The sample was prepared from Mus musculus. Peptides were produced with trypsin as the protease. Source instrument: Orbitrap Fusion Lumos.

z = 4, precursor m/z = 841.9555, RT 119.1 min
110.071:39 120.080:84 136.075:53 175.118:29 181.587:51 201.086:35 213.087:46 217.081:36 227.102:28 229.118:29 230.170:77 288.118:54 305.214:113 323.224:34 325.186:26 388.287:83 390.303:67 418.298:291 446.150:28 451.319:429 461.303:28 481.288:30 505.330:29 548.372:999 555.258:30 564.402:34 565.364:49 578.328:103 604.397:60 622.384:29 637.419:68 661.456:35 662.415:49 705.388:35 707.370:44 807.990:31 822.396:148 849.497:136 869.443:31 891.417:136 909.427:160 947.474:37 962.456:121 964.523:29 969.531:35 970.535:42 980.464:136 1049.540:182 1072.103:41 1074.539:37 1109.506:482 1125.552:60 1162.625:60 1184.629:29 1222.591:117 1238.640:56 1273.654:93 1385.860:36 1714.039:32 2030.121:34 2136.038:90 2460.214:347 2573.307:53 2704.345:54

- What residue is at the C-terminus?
  K = lysine.

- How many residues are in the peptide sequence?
  It contains 24 residues.

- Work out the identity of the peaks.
  451.319 y1 +K[TMTpro], 548.372 y2 +P, 661.456 y3 +I, 1385.860 y9, 2030.121 y15, 1072.103 y16²⁺ +L, 418.298 b1 +[TMTpro]-I, 578.328 b2 +C[Carbamidomethyl], 707.370 b3 +E, 822.396 b4 +D, 909.427 b5 +S, 980.464 b6 +A, 1109.506 b7 +E, 1222.591 b8 +I, 2136.038 b16, 2460.214 b19 +PLN, 2573.307 b20 +I, 2704.345 b21 +M, 891.417 b5-H2O, 962.456 b6-H2O, 390.303 a1, 201.086 internal-AE, 229.118 internal-LD, 288.118 internal-SAE, 325.186 internal-PLN, 481.288 internal-RPLN, 305.214 tag ion

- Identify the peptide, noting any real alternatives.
  1) [TMTpro]-IC[Carbamidomethyl]EDSAEILDSDVLDRPLNIMIPK[TMTpro]	99%
Likely also present: [TMTpro]-ISVGSDADLVIWDPDSVK[TMTpro] [z=3] - 505.330 b2, 604.397 b3, 637.419 y3, 849.497 y5, 964.523 y6, 1049.540 b8, 1162.625 b9